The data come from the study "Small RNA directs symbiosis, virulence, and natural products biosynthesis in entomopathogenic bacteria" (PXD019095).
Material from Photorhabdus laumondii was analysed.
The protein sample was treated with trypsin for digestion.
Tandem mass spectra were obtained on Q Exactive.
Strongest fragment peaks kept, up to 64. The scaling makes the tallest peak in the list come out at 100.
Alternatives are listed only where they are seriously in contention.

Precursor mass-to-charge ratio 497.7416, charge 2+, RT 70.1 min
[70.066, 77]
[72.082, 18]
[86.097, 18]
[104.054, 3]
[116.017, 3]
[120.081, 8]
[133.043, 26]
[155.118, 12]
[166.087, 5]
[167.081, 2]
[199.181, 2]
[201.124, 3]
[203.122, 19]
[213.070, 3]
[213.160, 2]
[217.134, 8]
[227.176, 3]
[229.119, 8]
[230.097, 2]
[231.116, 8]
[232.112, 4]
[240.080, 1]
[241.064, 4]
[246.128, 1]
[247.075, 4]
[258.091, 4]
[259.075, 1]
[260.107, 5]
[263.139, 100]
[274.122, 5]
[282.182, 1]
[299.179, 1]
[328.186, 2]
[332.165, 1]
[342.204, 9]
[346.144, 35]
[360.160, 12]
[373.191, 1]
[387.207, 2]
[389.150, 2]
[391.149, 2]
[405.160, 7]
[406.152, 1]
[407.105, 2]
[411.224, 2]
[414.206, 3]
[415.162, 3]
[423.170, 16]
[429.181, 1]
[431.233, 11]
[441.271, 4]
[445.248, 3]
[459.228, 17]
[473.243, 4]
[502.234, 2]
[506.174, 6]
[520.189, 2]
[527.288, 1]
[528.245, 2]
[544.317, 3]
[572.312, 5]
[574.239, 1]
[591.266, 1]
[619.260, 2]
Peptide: VMDLIC[+57.0215]PF
Certainty: confident, 99%
PTMs: carbamidomethylation on C6; Formula: C45H71N9O12S2; Calculated mass: 993.4664 Da; Matched intensity: 83%; Cleavages seen: 6 of 7; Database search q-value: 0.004; Protein match: ATP synthase subunit beta (atpD, Q7NA94); Position in protein: 133-140; Species: Photorhabdus laumondii; Neutral mass: 993.469 Da; Specificity: one end was not made by the enzyme; Order taken from the database: V1-M2
What each peak is: 166.09 (y1), 263.14 (y2), 423.17 (y3), 231.12 (b2), 346.14 (b3), 459.23 (b4), 572.31 (b5), 405.16 (y3-H2O), 203.12 (a2), 431.23 (a4), 544.32 (a5), 199.18 (internal LI-CO), 201.12 (internal DL-CO), 227.18 (internal LI), 229.12 (internal DL), 230.10 (internal C[+57.0215]P-CO), 246.13 (internal IC[+57.0215]-CO), 247.08 (internal MD), 258.09 (internal C[+57.0215]P), 274.12 (internal IC[+57.0215]), 342.20 (internal DLI), 360.16 (internal MDL), 387.21 (internal LIC[+57.0215]), 473.24 (internal MDLI), 502.23 (internal DLIC[+57.0215]), 70.07 (immonium P), 72.08 (immonium V), 86.10 (immonium L/I), 104.05 (immonium M), 120.08 (immonium F), 133.04 (immonium C(cam))